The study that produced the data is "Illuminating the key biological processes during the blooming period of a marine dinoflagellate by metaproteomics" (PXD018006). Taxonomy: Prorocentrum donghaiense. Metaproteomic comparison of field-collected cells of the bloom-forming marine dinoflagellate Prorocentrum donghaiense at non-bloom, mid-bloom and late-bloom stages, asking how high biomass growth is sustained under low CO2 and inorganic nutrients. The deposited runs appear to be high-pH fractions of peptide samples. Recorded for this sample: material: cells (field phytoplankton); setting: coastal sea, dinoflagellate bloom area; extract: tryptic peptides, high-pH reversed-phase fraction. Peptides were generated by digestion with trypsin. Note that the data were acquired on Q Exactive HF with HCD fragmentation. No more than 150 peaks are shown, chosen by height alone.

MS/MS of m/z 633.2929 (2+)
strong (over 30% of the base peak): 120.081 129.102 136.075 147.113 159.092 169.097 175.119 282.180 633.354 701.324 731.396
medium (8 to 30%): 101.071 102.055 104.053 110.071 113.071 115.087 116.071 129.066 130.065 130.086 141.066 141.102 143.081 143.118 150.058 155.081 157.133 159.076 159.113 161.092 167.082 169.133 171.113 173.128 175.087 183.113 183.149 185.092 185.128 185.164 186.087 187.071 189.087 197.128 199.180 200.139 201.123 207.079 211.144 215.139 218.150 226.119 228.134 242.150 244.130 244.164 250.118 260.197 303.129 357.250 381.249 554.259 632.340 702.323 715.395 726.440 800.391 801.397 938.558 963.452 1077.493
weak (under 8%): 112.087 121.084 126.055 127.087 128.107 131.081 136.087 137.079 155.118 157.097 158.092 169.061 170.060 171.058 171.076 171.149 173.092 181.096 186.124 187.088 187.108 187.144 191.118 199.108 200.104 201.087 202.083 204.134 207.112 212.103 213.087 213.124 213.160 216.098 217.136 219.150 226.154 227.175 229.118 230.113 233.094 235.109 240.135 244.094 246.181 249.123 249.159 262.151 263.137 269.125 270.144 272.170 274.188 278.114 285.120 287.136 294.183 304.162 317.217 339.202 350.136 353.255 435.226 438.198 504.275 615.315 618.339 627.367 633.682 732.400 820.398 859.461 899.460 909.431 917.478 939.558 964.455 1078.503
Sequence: TSNYVFSYER
ID confidence: high, 99%
Other possibilities: none
Mods: none | Error: -0.9 ppm | Matched intensity: 24% | Cleavages seen: 7 of 9 | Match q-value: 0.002 | From protein: arginine--tRNA ligase (PCOR1329_LOCUS47273, A0ABN9UCA8) | Position in protein: 450-459 | Precursor neutral mass: 1264.571 Da | Order not fixed by the main ion series: T1-S2, S7-Y8
Peak labels: 175.119 y1, 304.162 y2, 554.259 y4, 701.324 y5, 800.391 y6, 963.452 y7, 1077.493 y8, 189.087 b2, 303.129 b3, 158.092 y1-NH3, 287.136 y2-NH3, 171.076 b2-H2O, 285.120 b3-H2O, 161.092 a2, 102.055 E immonium, 112.087 R-NH3 immonium, 120.081 F immonium, 136.075 Y immonium, 121.084 F immonium 13C, 137.079 Y immonium 13C, 702.323 y5 13C, 801.397 y6 13C, 964.455 y7 13C, 1078.503 y8 13C